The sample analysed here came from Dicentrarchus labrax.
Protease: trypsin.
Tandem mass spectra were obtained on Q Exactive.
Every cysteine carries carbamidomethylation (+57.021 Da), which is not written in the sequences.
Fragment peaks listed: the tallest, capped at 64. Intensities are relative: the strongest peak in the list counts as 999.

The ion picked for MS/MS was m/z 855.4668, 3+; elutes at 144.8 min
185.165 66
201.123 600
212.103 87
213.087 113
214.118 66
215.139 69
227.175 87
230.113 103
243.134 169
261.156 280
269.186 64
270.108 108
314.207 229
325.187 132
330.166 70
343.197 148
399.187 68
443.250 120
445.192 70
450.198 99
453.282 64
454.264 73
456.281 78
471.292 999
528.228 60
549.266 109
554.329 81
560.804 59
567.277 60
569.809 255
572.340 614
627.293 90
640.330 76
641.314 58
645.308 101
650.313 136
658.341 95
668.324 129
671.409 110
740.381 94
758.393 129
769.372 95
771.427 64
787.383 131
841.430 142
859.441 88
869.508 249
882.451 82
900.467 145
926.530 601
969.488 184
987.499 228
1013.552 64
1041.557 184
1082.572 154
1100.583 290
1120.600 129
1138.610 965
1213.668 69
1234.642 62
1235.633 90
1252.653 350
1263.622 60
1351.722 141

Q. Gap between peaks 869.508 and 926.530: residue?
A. It works out to 57.022, which fits glycine (G) (residue mass 57.021).

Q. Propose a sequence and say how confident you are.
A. SLLESDLTQLLVNPDGPTVTPLNK
Posterior probability: 99%

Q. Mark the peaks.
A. 261.156 [y2], 471.292 [y4], 572.340 [y5], 671.409 [y6], 869.508 [y8], 926.530 [y9], 1041.557 [y10], 1138.610 [y11], 569.809 [y11 2+], 1252.653 [y12], 1351.722 [y13], 201.123 [b2], 314.207 [b3], 443.250 [b4], 645.308 [b6], 758.393 [b7], 859.441 [b8], 987.499 [b9], 1100.583 [b10], 1213.668 [b11], 453.282 [y4-H2O], 454.264 [y4-NH3], 554.329 [y5-H2O], 1120.600 [y11-H2O], 560.804 [y11-H2O 2+], 1234.642 [y12-H2O], 1235.633 [y12-NH3], 627.293 [b6-H2O], 740.381 [b7-H2O], 841.430 [b8-H2O], 969.488 [b9-H2O], 1082.572 [b10-H2O], 212.103 [internal NP], 213.087 [internal PD], 214.118 [internal VN], 215.139 [internal LT], 227.175 [internal LL], 230.113 [internal TQ], 243.134 [internal LE], 270.108 [internal PDG], 325.187 [internal PLN], 330.166 [internal LES], 343.197 [internal LTQ], 445.192 [internal LESD], 456.281 [internal LTQL], 567.277 [internal PDGPTV]

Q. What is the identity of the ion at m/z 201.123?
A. At m/z 201.123 the ion is b2, which denotes the first 2 residues (SL), charge 1+.

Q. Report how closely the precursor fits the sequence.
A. Theory gives m/z 855.4654; the error is then +1.6 ppm.

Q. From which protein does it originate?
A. Fatty acid synthase (A0A8C4H7B7), residues 2244 to 2267 (other genes whose proteins hold it: 3).

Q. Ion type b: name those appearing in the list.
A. b2, b3, b4, b6, b7, b8, b9, b10 and b11.